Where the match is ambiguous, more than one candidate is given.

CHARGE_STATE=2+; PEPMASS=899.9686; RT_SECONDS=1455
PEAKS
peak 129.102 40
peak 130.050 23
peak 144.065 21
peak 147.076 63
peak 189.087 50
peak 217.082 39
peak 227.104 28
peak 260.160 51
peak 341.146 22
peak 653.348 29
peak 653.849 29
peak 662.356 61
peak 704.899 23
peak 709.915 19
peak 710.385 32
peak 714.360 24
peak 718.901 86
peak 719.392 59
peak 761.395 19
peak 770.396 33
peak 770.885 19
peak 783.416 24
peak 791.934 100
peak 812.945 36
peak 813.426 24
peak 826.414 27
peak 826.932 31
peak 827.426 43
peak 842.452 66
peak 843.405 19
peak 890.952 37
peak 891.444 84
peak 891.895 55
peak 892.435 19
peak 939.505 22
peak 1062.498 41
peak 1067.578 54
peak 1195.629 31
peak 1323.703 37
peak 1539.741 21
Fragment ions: 130.05 (y1-NH3); 147.08 (y1); 189.09 (a2); 217.08 (b2); 227.10 (int PE); 260.16 (y2); 341.15 (int PEN); 653.35 (b11-H2O++); 653.85 (b11-NH3++); 662.36 (b11++); 761.40 (b13-H2O++); 770.40 (b13++); 783.42 (y13-NH3++); 791.93 (y13++); 826.41 (b7); 826.93 (b14++); 842.45 (y14++); 843.41 (y7-NH3); 890.95 (precursor-H2O++); 891.44 (precursor-NH3++); 939.51 (b8); 1067.58 (b9); 1195.63 (b10); 1323.70 (b11)
Suggested sequence: DTPENLRLKQQSELQ
ID confidence: almost certain, 99%
PTMs: none
Monoisotopic mass: 1797.9221 Da
Precursor mass error: +0.3 ppm
Bonds covered: 9 of 14
Species: Homo sapiens
Precursor neutral mass: 1797.923 Da
Stretches of unproven order: P3-R7, S12-E13

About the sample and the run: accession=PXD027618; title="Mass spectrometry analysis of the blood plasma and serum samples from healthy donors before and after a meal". Sample species: Homo sapiens. Healthy donors gave serum before a meal and 3, 5, 7 and 9 h after a meal to follow how microbiota-derived (non-human) peptides in the bloodstream change over time after food intake. Serum peptidomes were searched against a combined human and human-microbiota protein database. Recorded for this sample: material: blood serum; clinical group: healthy; extract: endogenous peptides (below 10 kDa ultrafiltrate, C18 desalted). No protease was used to prepare these peptides. The mass spectrometer used for acquisition was Q Exactive HF.